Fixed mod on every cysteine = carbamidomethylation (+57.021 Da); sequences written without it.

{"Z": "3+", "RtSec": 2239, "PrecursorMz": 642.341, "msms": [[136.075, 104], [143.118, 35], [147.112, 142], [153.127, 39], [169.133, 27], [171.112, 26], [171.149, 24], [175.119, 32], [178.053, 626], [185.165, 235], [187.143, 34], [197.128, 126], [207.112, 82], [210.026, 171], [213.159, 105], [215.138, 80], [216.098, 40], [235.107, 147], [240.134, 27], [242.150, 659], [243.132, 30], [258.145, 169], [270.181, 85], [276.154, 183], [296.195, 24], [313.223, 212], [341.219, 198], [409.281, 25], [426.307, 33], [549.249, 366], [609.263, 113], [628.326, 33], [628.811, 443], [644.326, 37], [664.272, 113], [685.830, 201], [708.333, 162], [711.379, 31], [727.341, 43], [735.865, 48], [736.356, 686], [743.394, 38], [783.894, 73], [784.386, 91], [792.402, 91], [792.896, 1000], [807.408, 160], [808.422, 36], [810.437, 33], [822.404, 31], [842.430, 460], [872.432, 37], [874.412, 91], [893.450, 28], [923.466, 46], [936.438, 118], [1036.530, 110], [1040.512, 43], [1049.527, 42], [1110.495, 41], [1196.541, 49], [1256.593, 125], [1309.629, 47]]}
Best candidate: AGLVLTNPERPIN(deam)SGEEK
Probability: 90%
PTMs: deamidation on N13; Formula: C82H137N23O30; Calculated mass: 1923.9902 Da; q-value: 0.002; From protein: Glycine amidinotransferase (RAM_32010, A0A9R0P264); Protein's organism: Amycolatopsis mediterranei; Residues whose order the peaks leave open: A1-L3, P8-R10, P11-I12, S14-E16
Ions assigned: y14²⁺ at 792.90, y13²⁺ at 736.36, b3 at 242.15, y15²⁺ at 842.43, y11²⁺ at 628.81, y5 at 549.25, internal LV-CO at 185.17, a4 at 313.22, y12²⁺ at 685.83, b4 at 341.22, y2 at 276.15, y2-H2O at 258.15, y1 at 147.11, internal LT-H2O at 197.13, y11 at 1256.59, y6 at 664.27, internal LV at 213.16, y14-NH3²⁺ at 784.39, y8 at 874.41, internal GLV at 270.18, internal LT at 215.14, y14-H2O²⁺ at 783.89, y13-H2O²⁺ at 727.34, internal TN at 216.10, internal GL-CO at 143.12, internal LT-CO at 187.14, internal GL at 171.11

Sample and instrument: The sample was sourced from Amycolatopsis mediterranei S699. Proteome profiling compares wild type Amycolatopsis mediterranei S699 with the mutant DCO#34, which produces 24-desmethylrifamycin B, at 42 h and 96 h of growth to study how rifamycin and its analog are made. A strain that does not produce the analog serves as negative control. Sample conditions: material: cells. The protein sample was treated with trypsin for digestion. Tandem mass spectra were obtained on Q Exactive.